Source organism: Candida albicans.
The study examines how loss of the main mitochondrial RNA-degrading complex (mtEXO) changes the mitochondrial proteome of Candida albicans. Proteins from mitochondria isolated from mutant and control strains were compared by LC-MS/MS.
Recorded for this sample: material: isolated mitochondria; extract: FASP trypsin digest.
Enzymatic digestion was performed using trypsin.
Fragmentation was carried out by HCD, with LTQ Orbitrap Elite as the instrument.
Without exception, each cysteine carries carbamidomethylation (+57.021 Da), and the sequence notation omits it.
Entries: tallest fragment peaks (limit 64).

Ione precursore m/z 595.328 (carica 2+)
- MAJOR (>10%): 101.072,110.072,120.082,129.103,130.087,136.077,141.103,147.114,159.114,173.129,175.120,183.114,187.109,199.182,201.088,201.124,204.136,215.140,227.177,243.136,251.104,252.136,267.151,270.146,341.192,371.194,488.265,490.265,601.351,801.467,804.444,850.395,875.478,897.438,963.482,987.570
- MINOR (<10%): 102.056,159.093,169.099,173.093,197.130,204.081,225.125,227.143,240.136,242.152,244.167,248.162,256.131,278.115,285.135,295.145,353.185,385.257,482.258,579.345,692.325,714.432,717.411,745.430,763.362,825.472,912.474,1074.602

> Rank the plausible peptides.
1) LLLSASDSLDR (confidence 0.99)

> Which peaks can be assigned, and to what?
175.120 (y(1)); 199.182 (a(2)); 227.177 (b(2)); 490.265 (y(4)); 692.325 (y(6)); 763.362 (y(7)); 850.395 (y(8)); 963.482 (y(9))

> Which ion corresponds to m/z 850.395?
m/z 850.395, ion y(8), the last 8 residues (SASDSLDR), charge 1+.

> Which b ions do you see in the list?
b2.

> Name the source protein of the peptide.
ATP-binding cassette long-chain fatty acid transporter (PXA2, A0A1D8PFB0), residues 380 to 390.

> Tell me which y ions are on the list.
y1, y4, y6, y7, y8 and y9.